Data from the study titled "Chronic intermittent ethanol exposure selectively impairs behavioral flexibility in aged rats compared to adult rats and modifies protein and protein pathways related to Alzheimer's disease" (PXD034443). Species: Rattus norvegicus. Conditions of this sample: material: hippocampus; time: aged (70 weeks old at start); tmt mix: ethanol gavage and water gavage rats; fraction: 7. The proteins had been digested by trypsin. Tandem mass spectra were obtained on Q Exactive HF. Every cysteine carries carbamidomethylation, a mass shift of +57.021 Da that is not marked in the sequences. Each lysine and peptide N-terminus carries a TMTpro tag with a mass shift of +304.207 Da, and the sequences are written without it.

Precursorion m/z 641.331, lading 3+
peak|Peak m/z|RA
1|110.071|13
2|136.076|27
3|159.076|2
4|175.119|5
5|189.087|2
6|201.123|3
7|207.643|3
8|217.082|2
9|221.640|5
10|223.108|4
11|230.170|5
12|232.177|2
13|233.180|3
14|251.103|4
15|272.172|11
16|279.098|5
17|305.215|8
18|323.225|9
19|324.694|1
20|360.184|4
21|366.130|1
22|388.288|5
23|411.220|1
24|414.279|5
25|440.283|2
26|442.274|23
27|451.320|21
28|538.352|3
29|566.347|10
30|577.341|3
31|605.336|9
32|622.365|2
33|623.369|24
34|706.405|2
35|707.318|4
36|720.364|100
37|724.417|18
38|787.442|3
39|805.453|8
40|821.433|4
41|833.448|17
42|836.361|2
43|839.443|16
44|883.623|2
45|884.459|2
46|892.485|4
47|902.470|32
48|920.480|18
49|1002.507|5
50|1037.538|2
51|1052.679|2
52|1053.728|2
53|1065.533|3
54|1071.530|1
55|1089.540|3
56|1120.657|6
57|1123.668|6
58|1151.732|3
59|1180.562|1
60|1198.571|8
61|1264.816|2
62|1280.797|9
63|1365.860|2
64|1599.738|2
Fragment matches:
720.364,b3
902.470,b5-H2O
136.076,imm. Y
623.369,y3
442.274,b1
451.320,y1
920.480,b5
724.417,y4
833.448,b4
839.443,y5
110.071,imm. H
566.347,y2
605.336,b2
805.453,a4
305.215,intact tag
1198.571,b7
1002.507,y6
221.640,b1(2+)
414.279,a1
279.098,internal YD
223.108,internal SY-CO
821.433,y5-H2O
251.103,internal SY
892.485,a5
577.341,a2
1089.540,y7
201.123,internal LS
1065.533,b6-H2O
217.082,internal DT
706.405,y4-H2O
189.087,internal DT-CO
159.076,internal TG
411.220,y5-H2O(2+)
366.130,internal SYD
1180.562,b7-H2O
1071.530,y7-H2O
Candidate: HYDLSYDTGDK [0.99]
Intensity explained: 80% | Bond coverage: 10 of 10 | From protein: Glutamate decarboxylase 2 (Gad2, Q05683) | Location: 432-442 | Organism: Rattus norvegicus | Residues whose order the peaks leave open: none